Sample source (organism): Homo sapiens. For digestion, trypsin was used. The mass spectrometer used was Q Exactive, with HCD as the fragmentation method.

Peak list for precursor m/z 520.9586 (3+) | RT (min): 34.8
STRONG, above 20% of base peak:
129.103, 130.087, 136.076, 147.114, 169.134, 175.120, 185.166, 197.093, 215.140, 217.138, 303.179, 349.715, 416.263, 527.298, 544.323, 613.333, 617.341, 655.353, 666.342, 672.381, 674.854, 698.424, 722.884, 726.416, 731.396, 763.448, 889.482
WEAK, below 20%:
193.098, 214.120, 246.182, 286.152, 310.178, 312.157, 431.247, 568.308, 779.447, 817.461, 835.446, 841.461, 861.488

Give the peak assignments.
mz,ion
175.12,y1
303.18,y2
416.26,y3
544.32,y4
672.38,y5
835.45,y6
617.34,y9++
674.85,y10++
731.40,y11++
613.33,b5
726.42,b6
889.48,b7
286.15,y2-NH3
527.30,y4-NH3
655.35,y5-NH3
666.34,y10-NH3++
722.88,y11-NH3++
310.18,b3-H2O
185.17,a2
698.42,a6
861.49,a7
136.08,immonium Y

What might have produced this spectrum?
VIDRELYQQLQR, 99%